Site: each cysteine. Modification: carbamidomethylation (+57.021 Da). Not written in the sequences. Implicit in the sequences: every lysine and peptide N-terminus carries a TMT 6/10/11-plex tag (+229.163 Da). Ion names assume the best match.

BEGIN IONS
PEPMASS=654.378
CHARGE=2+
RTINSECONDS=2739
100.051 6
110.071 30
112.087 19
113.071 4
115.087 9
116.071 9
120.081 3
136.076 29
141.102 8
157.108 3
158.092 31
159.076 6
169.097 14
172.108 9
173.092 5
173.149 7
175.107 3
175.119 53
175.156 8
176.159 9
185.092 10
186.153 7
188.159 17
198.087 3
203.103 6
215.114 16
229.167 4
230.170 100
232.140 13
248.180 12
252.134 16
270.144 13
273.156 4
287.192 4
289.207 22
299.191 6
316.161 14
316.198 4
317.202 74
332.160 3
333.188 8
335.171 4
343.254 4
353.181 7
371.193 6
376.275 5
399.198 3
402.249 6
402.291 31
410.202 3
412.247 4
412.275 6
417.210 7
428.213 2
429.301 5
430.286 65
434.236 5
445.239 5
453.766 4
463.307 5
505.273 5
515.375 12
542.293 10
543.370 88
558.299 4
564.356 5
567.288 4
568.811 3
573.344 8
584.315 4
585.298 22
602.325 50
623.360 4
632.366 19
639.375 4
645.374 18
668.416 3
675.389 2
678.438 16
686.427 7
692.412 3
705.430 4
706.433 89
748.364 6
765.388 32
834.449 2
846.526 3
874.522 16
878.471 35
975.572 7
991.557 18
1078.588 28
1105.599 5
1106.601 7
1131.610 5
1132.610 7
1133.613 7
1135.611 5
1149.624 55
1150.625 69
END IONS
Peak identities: 112.087 [imm. R-17]; 136.076 [imm. Y]; 141.102 [PA-28 internal]; 157.108 [y(1)-18]; 158.092 [y(1)-17]; 159.076 [TG internal]; 169.097 [PA internal]; 173.092 [AT internal]; 175.107 [TT-28 internal]; 175.119 [y(1)]; 185.092 [TT-18 internal]; 203.103 [TT internal]; 215.114 [y(2)-17]; 230.170 [tag ion]; 232.140 [y(2)]; 252.134 [PAT-18 internal]; 270.144 [PAT internal]; 289.207 [a(1)]; 316.161 [y(3)-17]; 317.202 [b(1)]; 332.160 [YPA internal]; 333.188 [y(3)]; 371.193 [PATT internal]; 402.291 [a(2)]; 412.275 [b(2)-18]; 417.210 [y(4)-17]; 428.213 [PATTG internal]; 430.286 [b(2)]; 434.236 [y(4)]; 505.273 [y(5)]; 515.375 [a(3)]; 543.370 [b(3)]; 584.315 [y(6)-18]; 585.298 [y(6)-17]; 602.325 [y(6)]; 645.374 [precursor-18^2+]; 678.438 [a(4)]; 706.433 [b(4)]; 748.364 [y(7)-17]; 765.388 [y(7)]; 846.526 [a(6)]; 874.522 [b(6)]; 878.471 [y(8)]; 975.572 [b(7)]; 991.557 [y(9)]
Candidate: SILYPATTGR
Est. probability: 0.80
Competing matches: SLLYPATTGR (0.20)
These differ only by I and L, which have the same mass.

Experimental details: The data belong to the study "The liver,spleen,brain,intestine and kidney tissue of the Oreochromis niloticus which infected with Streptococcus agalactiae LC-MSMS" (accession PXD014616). Species of origin: Oreochromis niloticus niloticus. Tissue lysis in urea/SDS, reduction, alkylation, trypsin digestion, TMT labelling, pooling, high-pH reversed-phase fractionation, then nanoLC C18 with Q Exactive MS/MS (m/z 350-1300). Digested with trypsin. Precursors were fragmented using HCD; instrument: Q Exactive.